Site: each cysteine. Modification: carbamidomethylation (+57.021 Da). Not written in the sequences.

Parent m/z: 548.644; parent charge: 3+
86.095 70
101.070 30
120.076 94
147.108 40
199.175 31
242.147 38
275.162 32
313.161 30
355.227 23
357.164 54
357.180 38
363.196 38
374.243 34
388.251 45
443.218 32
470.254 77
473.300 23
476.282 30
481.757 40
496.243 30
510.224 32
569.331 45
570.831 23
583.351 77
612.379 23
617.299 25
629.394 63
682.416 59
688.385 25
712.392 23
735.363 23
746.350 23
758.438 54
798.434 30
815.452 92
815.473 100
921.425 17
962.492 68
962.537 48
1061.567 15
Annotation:
  388.251 y(3)
  629.394 y(5)
  758.438 y(6)
  815.452 y(7)
  962.537 y(8)
  357.180 b(3)
  470.254 b(4)
  583.351 b(5)
  682.416 b(6)
  612.379 y(5)-NH3
  798.434 y(7)-NH3
  86.095 imm L/I
  101.070 imm Q
What it could be:
- IDQLIVFGEQLIQK - firm
Modifications: none; Bonds covered: 8 of 13; Organism: Homo sapiens; Neutral mass: 1642.910 Da; Order not shown by the fragments: I1-Q3, Q10-L11, I12-K14

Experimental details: The sample originates from Homo sapiens. Sample conditions: strain: 585A1 induced pluripotent stem cell line; material: cells. Enzymatic digestion was performed using trypsin. MS used: TripleTOF 5600.